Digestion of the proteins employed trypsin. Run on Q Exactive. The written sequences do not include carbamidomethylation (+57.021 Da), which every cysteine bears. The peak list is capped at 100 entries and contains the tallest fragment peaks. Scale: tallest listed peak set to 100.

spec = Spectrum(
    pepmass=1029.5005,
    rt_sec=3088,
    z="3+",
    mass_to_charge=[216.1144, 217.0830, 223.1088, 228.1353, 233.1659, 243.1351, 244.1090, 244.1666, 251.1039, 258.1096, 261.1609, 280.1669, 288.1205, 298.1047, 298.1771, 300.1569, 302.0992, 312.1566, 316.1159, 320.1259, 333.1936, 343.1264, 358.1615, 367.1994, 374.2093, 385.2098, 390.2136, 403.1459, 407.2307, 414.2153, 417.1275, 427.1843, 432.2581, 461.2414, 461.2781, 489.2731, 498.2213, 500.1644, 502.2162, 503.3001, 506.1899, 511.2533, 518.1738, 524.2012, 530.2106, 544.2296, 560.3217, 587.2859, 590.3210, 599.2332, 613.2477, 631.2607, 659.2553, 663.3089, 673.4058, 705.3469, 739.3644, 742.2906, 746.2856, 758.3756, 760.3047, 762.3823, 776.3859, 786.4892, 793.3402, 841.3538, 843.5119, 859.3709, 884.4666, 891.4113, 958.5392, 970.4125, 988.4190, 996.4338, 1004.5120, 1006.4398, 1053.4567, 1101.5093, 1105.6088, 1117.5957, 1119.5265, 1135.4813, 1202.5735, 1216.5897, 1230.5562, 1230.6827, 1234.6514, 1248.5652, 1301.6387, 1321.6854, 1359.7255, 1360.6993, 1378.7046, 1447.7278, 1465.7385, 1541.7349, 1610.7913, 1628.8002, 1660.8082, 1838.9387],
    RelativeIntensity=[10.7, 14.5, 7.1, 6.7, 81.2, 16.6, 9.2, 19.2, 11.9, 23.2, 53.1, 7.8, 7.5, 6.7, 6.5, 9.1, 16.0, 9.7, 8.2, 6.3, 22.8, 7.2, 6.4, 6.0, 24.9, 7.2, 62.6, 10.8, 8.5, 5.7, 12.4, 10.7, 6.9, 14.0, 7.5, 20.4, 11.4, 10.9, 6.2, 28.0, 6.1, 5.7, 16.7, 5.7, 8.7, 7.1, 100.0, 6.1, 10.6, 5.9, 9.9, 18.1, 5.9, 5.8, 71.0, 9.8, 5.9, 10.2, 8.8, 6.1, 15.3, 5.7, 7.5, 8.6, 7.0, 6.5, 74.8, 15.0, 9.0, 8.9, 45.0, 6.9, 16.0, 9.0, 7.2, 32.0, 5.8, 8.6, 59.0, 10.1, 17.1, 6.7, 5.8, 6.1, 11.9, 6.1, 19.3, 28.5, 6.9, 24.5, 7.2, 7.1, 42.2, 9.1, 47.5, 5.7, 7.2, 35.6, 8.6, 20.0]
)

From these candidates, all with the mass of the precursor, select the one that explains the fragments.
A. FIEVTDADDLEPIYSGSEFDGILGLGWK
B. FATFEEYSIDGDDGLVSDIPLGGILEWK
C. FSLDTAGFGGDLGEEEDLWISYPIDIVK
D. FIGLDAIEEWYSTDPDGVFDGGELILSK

Option: A; peptide: FIEVTDADDLEPIYSGSEFDGILGLGWK.

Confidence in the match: 0.99
Assignments:
m/z 560.32: y5
m/z 233.17: a2
m/z 843.51: y8
m/z 673.41: y6
m/z 390.21: y3
m/z 1105.61: y10
m/z 261.16: b2
m/z 1465.74: y14
m/z 958.54: y9
m/z 1378.70: y13
m/z 1628.80: y15
m/z 1006.44: b9
m/z 1248.57: b11
m/z 503.30: y4
m/z 374.21: PIY internal
m/z 1321.69: y12
m/z 333.19: y2
m/z 489.27: b4
m/z 1838.94: y17
m/z 1234.65: y11
m/z 1119.53: b10
m/z 243.14: IE internal
m/z 302.10: DAD internal
m/z 217.08: TD internal
m/z 461.24: PIYS internal
m/z 417.13: DADD internal
m/z 251.10: YS internal
m/z 1230.56: b11-H2O
m/z 403.15: TDAD internal
m/z 216.11: GW-CO internal
m/z 590.32: b5
m/z 705.35: b6
m/z 244.11: GW internal
m/z 1447.73: y14-H2O
m/z 891.41: b8
m/z 1101.51: b10-H2O
m/z 786.49: y7
m/z 461.28: a4
m/z 288.12: TDA internal
m/z 776.39: b7
m/z 1610.79: y15-H2O
m/z 223.11: YS-CO internal
m/z 1360.70: y13-H2O
m/z 228.14: GLG internal
m/z 358.16: DLE internal
m/z 320.13: FDG internal
m/z 758.38: b7-H2O
m/z 414.22: GLGW internal